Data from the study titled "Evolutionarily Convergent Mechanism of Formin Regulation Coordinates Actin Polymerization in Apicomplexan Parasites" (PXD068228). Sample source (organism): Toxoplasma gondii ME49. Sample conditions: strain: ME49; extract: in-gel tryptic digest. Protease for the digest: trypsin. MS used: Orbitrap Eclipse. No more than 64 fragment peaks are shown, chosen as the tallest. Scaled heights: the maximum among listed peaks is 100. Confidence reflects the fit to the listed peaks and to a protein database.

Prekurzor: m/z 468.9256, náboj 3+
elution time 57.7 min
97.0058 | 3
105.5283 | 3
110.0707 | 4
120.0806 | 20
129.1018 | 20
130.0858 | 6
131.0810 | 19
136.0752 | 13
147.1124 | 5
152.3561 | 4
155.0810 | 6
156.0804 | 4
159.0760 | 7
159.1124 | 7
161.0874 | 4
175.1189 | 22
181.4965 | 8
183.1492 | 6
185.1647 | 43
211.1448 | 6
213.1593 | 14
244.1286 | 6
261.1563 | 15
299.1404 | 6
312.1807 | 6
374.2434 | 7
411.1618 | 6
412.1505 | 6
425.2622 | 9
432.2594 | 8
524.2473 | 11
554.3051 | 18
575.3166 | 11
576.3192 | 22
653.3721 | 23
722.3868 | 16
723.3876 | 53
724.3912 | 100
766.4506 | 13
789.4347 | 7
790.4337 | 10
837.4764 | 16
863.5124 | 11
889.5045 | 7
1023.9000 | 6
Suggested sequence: QANDLPLVELHR
Est. probability: 0.99
Modified residues: none | Matched intensity: 22% | Cleavages seen: 7 of 11 | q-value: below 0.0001 | Protein match: Bestrophin (TGME49_319620, A0A125YV75) | Protein's organism: Toxoplasma gondii | Observed mass: 1403.755 Da | Stretches of unproven order: Q1-L5
Peak labels: {"Imm-H": 110.0707, "y1": 175.1189, "y2": 312.1807, "b4-H2O": 411.1618, "b4-NH3": 412.1505, "y3": 425.2622, "y7^2": 432.2594, "b5-H2O": 524.2473, "y4": 554.3051, "y5": 653.3721, "y6": 766.4506, "y7": 863.5124}